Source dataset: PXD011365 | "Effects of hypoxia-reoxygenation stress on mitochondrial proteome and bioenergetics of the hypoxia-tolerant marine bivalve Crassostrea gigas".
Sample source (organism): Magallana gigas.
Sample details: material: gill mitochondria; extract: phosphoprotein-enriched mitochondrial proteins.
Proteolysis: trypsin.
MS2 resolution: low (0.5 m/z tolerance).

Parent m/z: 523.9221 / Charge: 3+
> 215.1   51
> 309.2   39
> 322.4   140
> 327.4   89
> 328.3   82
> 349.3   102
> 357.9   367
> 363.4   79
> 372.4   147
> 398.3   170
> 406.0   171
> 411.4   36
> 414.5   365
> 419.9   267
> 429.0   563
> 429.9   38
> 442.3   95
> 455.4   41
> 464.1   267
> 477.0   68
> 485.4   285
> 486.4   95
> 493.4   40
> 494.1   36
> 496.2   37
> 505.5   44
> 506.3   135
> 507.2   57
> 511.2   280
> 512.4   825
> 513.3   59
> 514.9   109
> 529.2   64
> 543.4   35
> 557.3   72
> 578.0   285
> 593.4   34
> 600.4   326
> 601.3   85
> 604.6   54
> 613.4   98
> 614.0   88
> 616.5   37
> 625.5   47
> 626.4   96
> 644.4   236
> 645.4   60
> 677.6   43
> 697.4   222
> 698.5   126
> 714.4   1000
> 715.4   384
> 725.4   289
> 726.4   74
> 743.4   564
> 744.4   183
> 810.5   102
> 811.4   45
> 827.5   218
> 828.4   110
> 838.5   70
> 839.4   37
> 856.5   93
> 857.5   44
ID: ESQALDVLNDYFR
Reliability: 0.99
Other contenders: none in contention
Theoretical neutral mass: 1568.7471 Da; Stretches of unproven order: E1-S2, F12-R13
Fragment annotation:
> 215.1   51 ?
> 309.2   39 ?
> 322.4   140 y_2+
> 327.4   89 ?
> 328.3   82 ?
> 349.3   102 ?
> 357.9   367 y_5++
> 363.4   79 ?
> 372.4   147 b_7++
> 398.3   170 b_4-H2O+
> 406.0   171 ?
> 411.4   36 ?
> 414.5   365 y_6++
> 419.9   267 b_8-H2O++
> 429.0   563 b_8++
> 429.9   38 ?
> 442.3   95 ?
> 455.4   41 ?
> 464.1   267 y_7++
> 477.0   68 ?
> 485.4   285 y_3+
> 486.4   95 y_3+ isotope
> 493.4   40 ?
> 494.1   36 ?
> 496.2   37 ?
> 505.5   44 ?
> 506.3   135 ?
> 507.2   57 ?
> 511.2   280 b_5-H2O+
> 512.4   825 ?
> 513.3   59 ?
> 514.9   109 ?
> 529.2   64 b_5+
> 543.4   35 b_10++
> 557.3   72 ?
> 578.0   285 y_9++
> 593.4   34 ?
> 600.4   326 y_4+
> 601.3   85 y_4+ isotope
> 604.6   54 ?
> 613.4   98 y_10++
> 614.0   88 ?
> 616.5   37 ?
> 625.5   47 ?
> 626.4   96 b_6-H2O+
> 644.4   236 b_6+
> 645.4   60 b_6+ isotope
> 677.6   43 y_11++
> 697.4   222 y_5-NH3+
> 698.5   126 ?
> 714.4   1000 y_5+
> 715.4   384 y_5+ isotope
> 725.4   289 b_7-H2O+
> 726.4   74 ?
> 743.4   564 b_7+
> 744.4   183 b_7+ isotope
> 810.5   102 y_6-NH3+
> 811.4   45 y_6-NH3+ isotope
> 827.5   218 y_6+
> 828.4   110 y_6+ isotope
> 838.5   70 b_8-H2O+
> 839.4   37 ?
> 856.5   93 b_8+
> 857.5   44 b_8+ isotope